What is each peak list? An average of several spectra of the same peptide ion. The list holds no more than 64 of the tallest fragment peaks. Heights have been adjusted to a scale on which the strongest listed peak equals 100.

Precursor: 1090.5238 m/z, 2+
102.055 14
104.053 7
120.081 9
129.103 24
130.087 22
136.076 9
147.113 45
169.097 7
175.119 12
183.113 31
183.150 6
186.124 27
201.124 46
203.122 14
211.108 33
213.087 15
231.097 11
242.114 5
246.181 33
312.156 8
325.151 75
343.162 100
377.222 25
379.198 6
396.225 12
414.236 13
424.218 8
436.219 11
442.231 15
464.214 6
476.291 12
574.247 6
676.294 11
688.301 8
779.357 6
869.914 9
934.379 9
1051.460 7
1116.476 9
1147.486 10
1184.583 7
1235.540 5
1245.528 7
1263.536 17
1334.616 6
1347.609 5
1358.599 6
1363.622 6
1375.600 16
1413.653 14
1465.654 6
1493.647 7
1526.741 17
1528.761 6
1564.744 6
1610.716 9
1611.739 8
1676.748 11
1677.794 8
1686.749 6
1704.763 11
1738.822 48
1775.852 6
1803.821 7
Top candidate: EVNVPDIGGDEVEVTEVMVK plus a sodium ion in place of a proton (+21.982 Da), site not determined
Reliability: 0.99
Close rivals: n/a
Ion assignments: 102.055 -> a1+, 104.053 -> imm(M), 129.103 -> y1-H2O+, 130.087 -> y1-NH3+, 147.113 -> y1+, 201.124 -> a2+, 211.108 -> b2-H2O+, 213.087 -> internal PD, 231.097 -> internal TE, 246.181 -> y2+, 312.156 -> internal VPD, 325.151 -> b3-H2O+, 343.162 -> b3+, 377.222 -> y3+, 414.236 -> a4+, 424.218 -> b4-H2O+, 442.231 -> b4+, 476.291 -> y4+, 869.914 -> y16++, 1147.486 -> b11+, 1347.609 -> a13+, 1375.600 -> b13+, 1413.653 -> y13+, 1526.741 -> y14+, 1676.748 -> a16+, 1686.749 -> b16-H2O+, 1704.763 -> b16+, 1738.822 -> y16+, 1775.852 -> a17+, 1803.821 -> b17+

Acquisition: Sample from Escherichia coli. The method of fragmentation was HCD.